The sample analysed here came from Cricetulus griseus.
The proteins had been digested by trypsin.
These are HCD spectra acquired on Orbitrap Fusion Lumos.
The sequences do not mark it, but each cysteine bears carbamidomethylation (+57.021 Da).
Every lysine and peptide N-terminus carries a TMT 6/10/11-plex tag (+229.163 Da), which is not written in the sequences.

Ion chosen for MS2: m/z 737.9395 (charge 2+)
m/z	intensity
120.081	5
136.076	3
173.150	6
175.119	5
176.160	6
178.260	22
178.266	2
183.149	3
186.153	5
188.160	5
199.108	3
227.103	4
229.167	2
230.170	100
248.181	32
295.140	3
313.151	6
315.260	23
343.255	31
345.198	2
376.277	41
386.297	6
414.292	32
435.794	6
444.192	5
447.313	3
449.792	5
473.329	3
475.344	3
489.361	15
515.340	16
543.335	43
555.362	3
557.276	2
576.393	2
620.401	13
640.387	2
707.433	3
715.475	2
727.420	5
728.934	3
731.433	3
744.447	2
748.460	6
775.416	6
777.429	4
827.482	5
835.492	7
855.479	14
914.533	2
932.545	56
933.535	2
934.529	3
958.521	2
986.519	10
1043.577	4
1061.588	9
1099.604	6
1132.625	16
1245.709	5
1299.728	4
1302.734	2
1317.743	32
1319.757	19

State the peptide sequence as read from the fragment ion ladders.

At charge 2+, a precursor m/z of 737.9395 gives a neutral mass of 1473.864 Da.

y-ion ladder, read starting at the C-terminus, from H2O plus a proton (19.018):
y1 376.277: +357.259 = K(+229.16)
y2 489.361: +113.084 = L/I
y3 620.401: +131.040 = M
y4 748.460: +128.059 = Q
y5 835.492: +87.032 = S
y6 932.545: +97.053 = P
y7 1061.588: +129.043 = E
y8 1132.625: +71.037 = A
Subtract the last y ion from the whole peptide (MH+): 342.25 = L/I with the terminal +229.16

b series, read from the N-terminus, beginning at a proton (1.007):
b1 343.255: +342.248 = L/I with the terminal +229.16
b2 414.292: +71.037 = A
b3 543.335: +129.043 = E
b4 640.387: +97.052 = P
b5 727.420: +87.033 = S
b6 855.479: +128.059 = Q
b7 986.519: +131.040 = M
b8 1099.604: +113.085 = L/I
Delta (MH+ - H2O - last b): 357.26 = K(+229.16)

The sequence assigned to this spectrum is LAEPSQMLK, and its computed mass is 1473.863 Da. The ladders do not distinguish L from I.

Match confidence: 0.99
Identified fragments:
199.108 internal EP-28
227.103 internal EP
230.170 cleaved tag
295.140 internal PSQ-18
313.151 internal PSQ
315.260 a1
343.255 b1
376.277 y1
386.297 a2
414.292 b2
444.192 internal PSQM
489.361 y2
515.340 a3
543.335 b3
557.276 internal PSQML
620.401 y3
640.387 b4
727.420 b5
728.934 precursor-18^2+
731.433 y4-17
748.460 y4
827.482 a6
835.492 y5
855.479 b6
914.533 y6-18
932.545 y6
958.521 a7
986.519 b7
1043.577 y7-18
1061.588 y7
1099.604 b8
1132.625 y8